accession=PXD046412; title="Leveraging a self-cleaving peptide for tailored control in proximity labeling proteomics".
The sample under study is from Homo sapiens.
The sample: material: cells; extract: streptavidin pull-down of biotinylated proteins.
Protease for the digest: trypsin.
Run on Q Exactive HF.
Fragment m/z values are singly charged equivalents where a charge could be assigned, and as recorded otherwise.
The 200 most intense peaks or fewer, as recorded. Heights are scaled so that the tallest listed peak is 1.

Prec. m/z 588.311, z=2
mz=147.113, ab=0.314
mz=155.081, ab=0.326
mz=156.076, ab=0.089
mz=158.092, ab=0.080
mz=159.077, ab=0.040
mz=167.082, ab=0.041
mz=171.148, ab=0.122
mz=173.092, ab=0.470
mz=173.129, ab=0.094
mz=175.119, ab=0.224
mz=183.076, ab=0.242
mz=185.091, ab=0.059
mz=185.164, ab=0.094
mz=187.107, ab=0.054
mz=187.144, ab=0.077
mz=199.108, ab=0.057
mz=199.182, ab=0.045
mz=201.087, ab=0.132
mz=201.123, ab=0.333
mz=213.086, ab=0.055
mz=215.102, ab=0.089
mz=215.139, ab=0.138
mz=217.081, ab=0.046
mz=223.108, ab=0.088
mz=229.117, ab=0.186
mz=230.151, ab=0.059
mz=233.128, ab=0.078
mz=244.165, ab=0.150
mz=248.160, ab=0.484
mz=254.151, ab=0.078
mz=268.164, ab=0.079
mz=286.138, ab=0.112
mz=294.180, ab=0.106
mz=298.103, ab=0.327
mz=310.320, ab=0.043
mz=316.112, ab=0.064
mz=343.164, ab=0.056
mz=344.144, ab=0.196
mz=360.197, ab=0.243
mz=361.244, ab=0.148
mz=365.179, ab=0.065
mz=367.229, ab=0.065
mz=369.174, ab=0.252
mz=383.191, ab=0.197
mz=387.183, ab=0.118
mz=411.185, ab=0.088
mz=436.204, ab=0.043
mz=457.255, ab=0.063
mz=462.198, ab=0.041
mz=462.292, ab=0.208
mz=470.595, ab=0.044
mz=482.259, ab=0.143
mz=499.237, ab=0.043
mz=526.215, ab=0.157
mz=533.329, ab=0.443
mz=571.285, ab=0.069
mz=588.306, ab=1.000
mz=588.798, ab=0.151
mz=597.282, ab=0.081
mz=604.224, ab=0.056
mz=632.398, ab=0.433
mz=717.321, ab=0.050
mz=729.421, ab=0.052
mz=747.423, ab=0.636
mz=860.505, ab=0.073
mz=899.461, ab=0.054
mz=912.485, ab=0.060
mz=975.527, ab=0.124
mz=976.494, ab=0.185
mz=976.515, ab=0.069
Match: EADLDVATITK
How sure: very high
Elemental formula: C50H86N12O20 | Calculated monoisotopic mass: 1174.6081 Da | Explained intensity: 61% | Bond coverage: 9 of 10 | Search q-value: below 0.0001 | Organism: Homo sapiens | Neutral mass: 1174.607 Da
Annotated peaks: 588.306 -> precursor^2, 747.423 -> y7, 248.160 -> y2, 173.092 -> a2, 533.329 -> y5, 632.398 -> y6, 201.123 -> internal DL-28, 298.103 -> b3-18, 147.113 -> y1, 183.076 -> b2-18, 462.292 -> y4, 344.144 -> internal DLD, 229.117 -> internal DL, 526.215 -> b5-18, 361.244 -> y3, 215.139 -> internal TI, 201.087 -> b2, 975.527 -> y9, 286.138 -> internal DVA, 215.102 -> internal DV, 411.185 -> b4-18, 187.144 -> internal TI-28, 860.505 -> y8, 316.112 -> b3, 230.151 -> y2-18, 187.107 -> internal DV-28